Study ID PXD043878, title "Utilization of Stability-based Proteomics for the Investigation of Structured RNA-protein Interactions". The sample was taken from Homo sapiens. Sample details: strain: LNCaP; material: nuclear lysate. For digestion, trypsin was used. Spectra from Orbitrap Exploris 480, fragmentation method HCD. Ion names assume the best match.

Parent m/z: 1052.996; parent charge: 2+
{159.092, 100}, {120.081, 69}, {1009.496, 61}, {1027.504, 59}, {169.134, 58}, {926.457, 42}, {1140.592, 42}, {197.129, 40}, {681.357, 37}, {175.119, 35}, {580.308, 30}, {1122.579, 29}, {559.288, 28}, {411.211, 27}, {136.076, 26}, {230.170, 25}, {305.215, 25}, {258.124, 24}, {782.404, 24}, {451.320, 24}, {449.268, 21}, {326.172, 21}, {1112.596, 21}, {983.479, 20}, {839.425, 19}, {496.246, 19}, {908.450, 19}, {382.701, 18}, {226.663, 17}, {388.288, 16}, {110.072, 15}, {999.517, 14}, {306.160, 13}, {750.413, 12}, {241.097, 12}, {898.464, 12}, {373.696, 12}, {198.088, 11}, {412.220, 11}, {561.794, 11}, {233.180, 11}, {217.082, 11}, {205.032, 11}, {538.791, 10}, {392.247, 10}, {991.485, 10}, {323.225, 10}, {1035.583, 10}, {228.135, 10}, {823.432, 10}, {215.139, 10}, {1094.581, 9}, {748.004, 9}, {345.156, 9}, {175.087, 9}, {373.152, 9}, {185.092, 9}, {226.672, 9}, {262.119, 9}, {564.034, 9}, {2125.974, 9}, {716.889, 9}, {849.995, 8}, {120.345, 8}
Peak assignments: 120.08 [F immonium] | 159.09 [W immonium] | 169.13 [internal-PV-CO] | 197.13 [internal-PV] | 215.14 [internal-TL] | 258.12 [internal-WA] | 262.12 [internal-GGF] | 305.22 [intact tag] | 326.17 [internal-PVE] | 392.25 [b1] | 449.27 [b2] | 580.31 [b3] | 681.36 [b4] | 782.40 [b5] | 839.43 [b6] | 898.46 [a7] | 908.45 [b7-H2O] | 926.46 [b7] | 999.52 [a8] | 1009.50 [b8-H2O] | 1027.50 [b8] | 1112.60 [a9] | 1122.58 [b9-H2O] | 1140.59 [b9]
Best match: [+304.2071]-SGMTTGSTLPVEGGFWAC
Probability correct: 99%
Modified residues: a TMTpro tag on the N-terminus
Backbone bonds with an ion: 9 of 17
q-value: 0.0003
Source protein: L-xylulose reductase (DCXR, Q7Z4W1)
Protein's organism: Homo sapiens
Order not fixed by the main ion series: P10-C18